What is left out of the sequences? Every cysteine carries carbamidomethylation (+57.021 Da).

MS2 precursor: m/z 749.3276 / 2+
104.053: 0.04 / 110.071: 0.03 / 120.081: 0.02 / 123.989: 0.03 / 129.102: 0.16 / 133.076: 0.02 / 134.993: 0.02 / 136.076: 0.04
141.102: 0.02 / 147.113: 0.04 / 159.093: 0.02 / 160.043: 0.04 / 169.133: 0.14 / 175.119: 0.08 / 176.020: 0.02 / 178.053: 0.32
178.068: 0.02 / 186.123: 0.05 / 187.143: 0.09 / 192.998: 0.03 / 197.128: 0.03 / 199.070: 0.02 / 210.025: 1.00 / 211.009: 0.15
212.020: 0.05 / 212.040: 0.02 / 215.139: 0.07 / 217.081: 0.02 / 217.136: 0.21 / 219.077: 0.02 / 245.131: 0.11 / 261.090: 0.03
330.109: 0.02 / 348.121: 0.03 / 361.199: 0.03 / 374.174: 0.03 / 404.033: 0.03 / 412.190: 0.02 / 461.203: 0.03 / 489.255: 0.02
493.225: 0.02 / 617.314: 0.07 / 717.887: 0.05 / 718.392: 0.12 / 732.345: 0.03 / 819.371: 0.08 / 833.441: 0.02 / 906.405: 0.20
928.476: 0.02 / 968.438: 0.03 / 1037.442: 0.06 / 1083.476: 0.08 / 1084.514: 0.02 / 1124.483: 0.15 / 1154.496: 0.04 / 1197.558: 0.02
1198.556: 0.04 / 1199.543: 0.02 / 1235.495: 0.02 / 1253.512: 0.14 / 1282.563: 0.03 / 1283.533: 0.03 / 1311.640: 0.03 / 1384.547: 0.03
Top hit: IMESMSSDQQWR
ID confidence: firm
PTMs: none
Chemical formula: C61H96N18O22S2
Calculated mass: 1496.6388 Da
Mass error: +1.2 ppm
Matched intensity: 31%
Bonds covered: 11 of 11
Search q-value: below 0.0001
Measured neutral mass: 1496.641 Da
Order not shown by the fragments: none
Peaks accounted for: 104.053 = imm. M, 159.093 = imm. W, 175.119 = y(1), 217.136 = a(2), 245.131 = b(2), 330.109 = MES-H2O internal, 348.121 = MES internal, 361.199 = y(2), 374.174 = b(3), 461.203 = b(4), 489.255 = y(3), 617.314 = y(4), 732.345 = y(5), 819.371 = y(6), 906.405 = y(7), 1037.442 = y(8), 1124.483 = y(9), 1235.495 = y(10)-H2O, 1253.512 = y(10), 1384.547 = y(11)

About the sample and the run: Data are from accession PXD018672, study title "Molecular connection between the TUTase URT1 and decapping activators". Species of origin: Arabidopsis thaliana. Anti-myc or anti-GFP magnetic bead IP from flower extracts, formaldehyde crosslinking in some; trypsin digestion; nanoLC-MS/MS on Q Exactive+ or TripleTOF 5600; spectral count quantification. The enzyme used for digestion was trypsin.